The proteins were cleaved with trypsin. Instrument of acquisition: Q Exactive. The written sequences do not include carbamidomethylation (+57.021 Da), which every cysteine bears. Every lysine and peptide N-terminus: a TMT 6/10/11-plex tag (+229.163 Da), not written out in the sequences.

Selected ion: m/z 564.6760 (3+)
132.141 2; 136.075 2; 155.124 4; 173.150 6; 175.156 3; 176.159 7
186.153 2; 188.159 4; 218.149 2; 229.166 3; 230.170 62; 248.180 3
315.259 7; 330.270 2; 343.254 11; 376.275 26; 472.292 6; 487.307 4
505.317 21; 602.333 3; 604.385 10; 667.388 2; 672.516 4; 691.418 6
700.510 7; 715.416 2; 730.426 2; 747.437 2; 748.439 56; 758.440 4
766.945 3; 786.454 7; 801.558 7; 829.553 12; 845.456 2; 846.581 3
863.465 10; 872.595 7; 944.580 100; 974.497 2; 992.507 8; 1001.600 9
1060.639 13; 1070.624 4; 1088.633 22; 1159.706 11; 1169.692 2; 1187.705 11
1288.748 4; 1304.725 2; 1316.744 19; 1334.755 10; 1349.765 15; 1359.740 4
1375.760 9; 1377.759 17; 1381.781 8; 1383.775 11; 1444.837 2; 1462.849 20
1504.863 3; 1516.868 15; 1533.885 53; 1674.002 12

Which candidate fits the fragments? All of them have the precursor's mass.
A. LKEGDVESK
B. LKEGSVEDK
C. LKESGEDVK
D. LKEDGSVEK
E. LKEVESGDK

LKEDGSVEK, option D. Series b and y, matched ions: 10 for A, 9 for B, 9 for C, 16 for D and 8 for E.

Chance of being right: 99%
Fragment ions: 944.58 b4, 230.17 whole tag, 748.44 y5, 376.28 y1, 1088.63 b6, 505.32 y2, 1316.74 b8, 1349.77 y8, 1060.64 a6, 829.55 b3, 1187.71 b7, 1159.71 a7, 343.25 b1, 604.39 y3, 863.47 y6, 1001.60 b5, 992.51 y7, 700.51 b2, 801.56 a3, 315.26 a1, 691.42 y4, 1070.62 b6-18, 672.52 a2, 1288.75 a8, 487.31 y2-18, 602.33 KED internal, 974.50 y7-18, 730.43 y5-18, 845.46 y6-18, 1169.69 b7-18